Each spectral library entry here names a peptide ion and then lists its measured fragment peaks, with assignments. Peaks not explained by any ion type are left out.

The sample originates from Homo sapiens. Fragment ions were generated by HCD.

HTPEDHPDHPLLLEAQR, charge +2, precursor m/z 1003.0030
110.072	248 immonium H,
175.120	100 y1,
239.115	366 b2,
374.214	64 y3,
479.191	66 internal-PEDH,
503.258	55 y4,
562.228	85 b5-H2O,
580.237	300 b5,
616.341	71 y5,
699.281	57 b6-H2O,
713.385	81 y12²⁺,
717.297	144 b6,
883.944	1000 y15²⁺,
929.373	212 b8,
934.469	82 y16²⁺,
939.564	212 y8,
993.997	681 precursor-H2O²⁺,
1066.441	71 b9,
1076.626	412 y9,
1288.703	480 y11,
1425.769	329 y12,
1766.868	77 y15
Posterior probability: 99%

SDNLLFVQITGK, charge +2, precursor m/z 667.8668
120.080	181 immonium F,
129.102	244 y1-H2O,
130.086	106 y1-NH3,
147.112	140 y1,
175.070	90 a2,
187.144	130 internal-IT-CO,
199.180	332 internal-LL-CO,
200.139	199 internal-NL-CO,
203.065	259 b2,
204.134	198 y2,
215.138	88 internal-IT,
227.174	298 internal-LL,
228.133	172 internal-NL,
230.076	109 internal-DN,
247.142	81 internal-FV,
261.156	88 internal-LF,
289.113	111 a3,
299.098	132 b3-H2O,
305.181	484 y3,
317.108	584 b3,
341.217	173 internal-NLL,
343.159	77 internal-DNL,
375.200	283 internal-FVQ,
412.180	70 b4-H2O,
413.167	89 b4-NH3,
418.264	310 y4,
488.283	143 internal-NLLF,
526.248	107 b5-NH3,
528.313	87 y5-H2O,
529.297	236 y5-NH3,
543.276	98 b5,
546.322	222 y5,
645.392	433 y6,
792.458	1000 y7,
905.541	539 y8
Posterior probability: 99%

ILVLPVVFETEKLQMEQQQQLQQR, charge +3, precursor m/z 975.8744
169.133	97 internal-PV-CO,
175.119	127 y1,
185.165	59 internal-LV-CO,
197.128	123 internal-PV,
199.181	353 a2,
213.160	96 internal-LV,
227.175	882 b2,
296.196	74 internal-PVV,
303.178	76 y2,
310.214	39 internal-VLP,
326.244	800 b3,
411.331	59 a4,
431.237	110 y3,
439.328	109 b4,
544.320	82 y4,
572.312	50 internal-PVVFE,
672.375	69 y5,
800.438	93 y6,
928.496	63 y7,
1056.563	83 y8,
1096.544	113 y17²⁺,
1146.080	92 y18²⁺,
1185.598	72 y9,
1195.624	99 y19²⁺,
1196.118	168 y19²⁺ iso1,
1235.634	90 y20-NH3²⁺,
1244.148	599 y20²⁺,
1244.641	1000 y20²⁺ iso1,
1300.681	107 y21²⁺,
1316.640	103 y10,
1350.216	118 y22²⁺,
1444.703	79 y11,
1557.789	63 y12,
1558.780	66 y12 iso1
Posterior probability: 90%

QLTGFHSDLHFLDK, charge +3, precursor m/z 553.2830
120.081	855 immonium F,
129.102	774 y1-H2O,
130.086	543 y1-NH3,
147.113	854 y1,
214.155	513 a2,
224.139	257 b2-H2O,
225.123	160 b2-NH3,
233.165	697 internal-FL-CO,
242.149	206 b2,
244.128	232 y2-H2O,
245.113	146 y2-NH3,
251.149	214 internal-LH,
257.140	224 internal-FH-CO,
261.160	357 internal-FL,
262.140	1000 y2,
285.134	329 internal-FH,
326.170	200 b3-NH3,
330.179	278 y5²⁺,
340.126	271 internal-HSD,
375.223	414 y3,
382.208	190 b4-H2O,
386.722	237 y6²⁺,
434.699	359 b8-H2O²⁺,
453.208	354 internal-HSDL,
491.242	203 b9-H2O²⁺,
522.291	670 y4,
529.279	278 b5-H2O,
547.273	223 precursor-H2O³⁺,
556.279	463 y9²⁺,
559.771	144 b10-H2O²⁺,
560.269	232 b10-NH3²⁺,
659.350	331 y5,
708.849	185 y12²⁺,
709.350	261 y12²⁺ iso1,
772.435	266 y6,
868.392	242 b8-H2O,
869.378	441 b8-NH3,
887.463	167 y7,
974.494	540 y8,
981.474	256 b9-H2O,
982.465	360 b9-NH3
Posterior probability: 99%

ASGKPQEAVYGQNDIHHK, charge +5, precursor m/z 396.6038
110.073	171 immonium H,
129.104	191 y1-H2O,
130.088	40 y1-NH3,
131.084	56 a2,
136.078	1000 immonium Y,
141.068	22 b2-H2O,
147.115	65 y1,
159.079	70 b2,
186.090	94 internal-GQ,
186.126	61 internal-GK,
221.095	29 internal-YG,
226.122	78 internal-PQ,
230.080	27 internal-ND,
266.165	116 y2-H2O,
275.129	107 internal-HH,
284.176	203 y2,
349.681	61 b7²⁺,
355.167	111 internal-PQE,
376.195	22 b8-H2O²⁺,
385.201	64 b8²⁺,
388.213	23 internal-IHH,
403.225	31 y3-H2O,
415.163	23 internal-GQND,
421.237	146 y3,
426.204	104 internal-PQEA,
437.721	46 y7-NH3²⁺,
466.234	41 y8-NH3²⁺,
474.744	122 y8²⁺,
480.227	34 internal-NDIH,
525.274	30 internal-PQEAV,
534.325	67 y4,
556.276	48 y9²⁺,
569.312	42 b6,
649.354	53 y5,
680.347	33 b7-H2O,
698.357	292 b7,
751.382	29 b8-H2O,
763.396	165 y6,
769.395	389 b8,
868.473	45 b9,
931.454	22 y8-NH3,
948.479	57 y8
Posterior probability: 99%